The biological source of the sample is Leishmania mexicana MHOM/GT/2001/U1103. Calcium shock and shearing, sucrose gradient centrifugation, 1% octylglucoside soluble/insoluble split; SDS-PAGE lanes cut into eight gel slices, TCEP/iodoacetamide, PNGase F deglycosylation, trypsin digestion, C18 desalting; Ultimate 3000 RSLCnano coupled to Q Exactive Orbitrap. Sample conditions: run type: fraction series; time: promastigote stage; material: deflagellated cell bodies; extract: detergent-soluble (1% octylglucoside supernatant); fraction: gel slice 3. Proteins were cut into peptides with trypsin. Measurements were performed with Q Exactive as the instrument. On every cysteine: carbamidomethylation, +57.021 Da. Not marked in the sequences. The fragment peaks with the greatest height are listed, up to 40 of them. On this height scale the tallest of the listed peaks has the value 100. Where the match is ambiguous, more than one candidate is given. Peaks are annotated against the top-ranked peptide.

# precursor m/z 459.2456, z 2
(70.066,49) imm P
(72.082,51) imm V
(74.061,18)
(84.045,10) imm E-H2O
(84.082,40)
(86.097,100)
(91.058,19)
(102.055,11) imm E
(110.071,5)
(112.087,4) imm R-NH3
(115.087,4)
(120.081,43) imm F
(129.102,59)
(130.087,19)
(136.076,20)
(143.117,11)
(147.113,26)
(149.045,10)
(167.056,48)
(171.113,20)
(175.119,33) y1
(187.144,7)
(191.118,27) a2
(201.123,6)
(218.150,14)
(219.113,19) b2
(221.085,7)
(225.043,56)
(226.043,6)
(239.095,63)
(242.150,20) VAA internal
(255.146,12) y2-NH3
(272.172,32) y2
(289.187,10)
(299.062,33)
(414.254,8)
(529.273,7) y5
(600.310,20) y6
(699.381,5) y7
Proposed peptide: AFVAAGEPR 0.99
Elemental formula: C41H64N12O12 | Precursor error: -0.0 ppm | Matched intensity: 36% | Source protein: Uncharacterized protein (LMXM_08_1190, E9AMI9) | Location: 855-863 | Protein's organism: Leishmania mexicana | Neutral mass: 916.477 Da | Order not fixed by the main ion series: A1-F2, A5-E7